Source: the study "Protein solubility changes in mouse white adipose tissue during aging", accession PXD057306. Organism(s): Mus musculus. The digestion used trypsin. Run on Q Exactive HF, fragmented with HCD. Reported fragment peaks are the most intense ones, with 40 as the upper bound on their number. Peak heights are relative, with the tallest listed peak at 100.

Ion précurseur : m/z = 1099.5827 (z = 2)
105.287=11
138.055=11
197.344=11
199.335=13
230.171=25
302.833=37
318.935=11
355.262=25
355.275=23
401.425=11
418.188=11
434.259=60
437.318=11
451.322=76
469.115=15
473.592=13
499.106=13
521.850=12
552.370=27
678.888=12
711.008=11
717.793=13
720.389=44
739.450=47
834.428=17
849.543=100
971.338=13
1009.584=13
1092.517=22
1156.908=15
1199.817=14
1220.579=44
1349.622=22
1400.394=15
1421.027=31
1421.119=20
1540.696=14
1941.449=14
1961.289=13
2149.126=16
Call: (tmtpro)-ETGQNEEQEPSLTK(tmtpro) (99%)
Modifications: a TMTpro tag on the N-terminus and a TMTpro tag on K14
Calculated mass: 2197.1360 Da
Mass error: +6.8 ppm
Intensity explained: 44%
Bond coverage: 8 of 13
Source protein: Sterile alpha motif domain-containing protein 9-like (Samd9l, Q69Z37)
Protein positions: 121-134
What each peak is: 451.32 y1, 552.37 y2, 849.54 y5, 434.26 b1, 720.39 b4, 834.43 b5, 1092.52 b7, 1220.58 b8, 1349.62 b9